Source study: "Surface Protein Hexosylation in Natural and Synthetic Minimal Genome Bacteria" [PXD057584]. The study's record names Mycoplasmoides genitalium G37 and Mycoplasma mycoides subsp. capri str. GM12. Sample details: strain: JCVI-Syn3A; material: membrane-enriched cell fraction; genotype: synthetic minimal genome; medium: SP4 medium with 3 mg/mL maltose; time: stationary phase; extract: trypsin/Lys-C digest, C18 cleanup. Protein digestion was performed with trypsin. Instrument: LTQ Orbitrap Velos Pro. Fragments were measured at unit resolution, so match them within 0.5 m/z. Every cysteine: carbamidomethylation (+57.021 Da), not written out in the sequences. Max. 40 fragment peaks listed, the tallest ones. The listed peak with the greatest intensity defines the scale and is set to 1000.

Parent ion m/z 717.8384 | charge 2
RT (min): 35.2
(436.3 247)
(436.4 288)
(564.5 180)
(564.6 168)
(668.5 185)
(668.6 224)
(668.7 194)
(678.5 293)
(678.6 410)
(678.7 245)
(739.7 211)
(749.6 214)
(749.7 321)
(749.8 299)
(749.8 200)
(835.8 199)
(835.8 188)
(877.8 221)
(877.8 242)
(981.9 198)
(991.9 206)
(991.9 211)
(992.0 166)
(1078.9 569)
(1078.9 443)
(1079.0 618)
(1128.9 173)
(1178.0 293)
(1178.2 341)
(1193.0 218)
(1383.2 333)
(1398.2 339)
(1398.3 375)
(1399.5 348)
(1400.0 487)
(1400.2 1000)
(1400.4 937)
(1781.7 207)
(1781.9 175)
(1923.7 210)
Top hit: EQVSNQANQFNR
Probability correct: 0.99
Next best: nothing close
Theoretical neutral mass: 1433.6648 Da | Mass error: -1.7 ppm | Intensity explained: 27% | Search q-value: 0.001 | Neutral mass: 1433.662 Da | Order not fixed by the main ion series: E1-Q2, F10-R12
Interpreted peaks:
(436.3 247) <n/a>
(436.4 288) <y(3)>
(564.5 180) <y(4)>
(564.6 168) <n/a>
(668.5 185) <n/a>
(668.6 224) <b(6)-H2O>
(668.7 194) <n/a>
(678.5 293) <n/a>
(678.6 410) <y(5)>
(678.7 245) <n/a>
(739.7 211) <b(7)-H2O>
(749.6 214) <n/a>
(749.7 321) <y(6)>
(749.8 299) <n/a>
(749.8 200) <n/a>
(835.8 199) <n/a>
(835.8 188) <n/a>
(877.8 221) <n/a>
(877.8 242) <y(7)>
(981.9 198) <b(9)-H2O>
(991.9 206) <n/a>
(991.9 211) <y(8)>
(992.0 166) <n/a>
(1078.9 569) <y(9)>
(1078.9 443) <n/a>
(1079.0 618) <n/a>
(1128.9 173) <b(10)-H2O>
(1178.0 293) <y(10)>
(1178.2 341) <n/a>
(1193.0 218) <n/a>
(1383.2 333) <n/a>
(1398.2 339) <n/a>
(1398.3 375) <n/a>
(1399.5 348) <n/a>
(1400.0 487) <n/a>
(1400.2 1000) <n/a>
(1400.4 937) <n/a>
(1781.7 207) <n/a>
(1781.9 175) <n/a>
(1923.7 210) <n/a>